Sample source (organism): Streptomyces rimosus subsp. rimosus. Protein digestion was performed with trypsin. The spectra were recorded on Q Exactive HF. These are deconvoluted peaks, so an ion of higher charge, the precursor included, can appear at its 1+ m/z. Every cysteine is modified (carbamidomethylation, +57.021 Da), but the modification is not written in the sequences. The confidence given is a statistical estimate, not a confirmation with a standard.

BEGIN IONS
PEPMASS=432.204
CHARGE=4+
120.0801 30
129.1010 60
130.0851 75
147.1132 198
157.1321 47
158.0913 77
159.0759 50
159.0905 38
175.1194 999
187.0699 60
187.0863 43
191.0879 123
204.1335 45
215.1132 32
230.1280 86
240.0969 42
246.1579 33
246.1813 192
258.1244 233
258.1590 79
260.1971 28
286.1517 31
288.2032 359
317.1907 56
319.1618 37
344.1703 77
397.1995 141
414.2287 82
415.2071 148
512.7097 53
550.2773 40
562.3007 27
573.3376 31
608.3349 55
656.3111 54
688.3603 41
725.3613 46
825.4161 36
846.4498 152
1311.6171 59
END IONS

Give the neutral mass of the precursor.
In daltons, 1724.787, from (m/z − 1.00728) × 4.

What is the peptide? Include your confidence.
LADDPDHHHDAVDIR - near certain, 99%

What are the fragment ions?
a2 157.13, y1-17 158.09, AD-28 internal 159.08, y1 175.12, AD internal 187.07, y2 288.20, y9(2+) 550.28, y5 573.34, y11(2+) 656.31, y6 688.36, y7 825.42, y11 1311.62

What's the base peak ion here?
For m/z 175.1194, the assignment is y1: the last residue (R), charge 1+.

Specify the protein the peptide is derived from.
DUF177 domain-containing protein (SRIMR7_11270, A0ABY3YZK4), residues 153 to 167.

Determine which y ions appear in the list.
y1, y2, y5, y6, y7, y9 and y11.

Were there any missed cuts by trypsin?
There are none.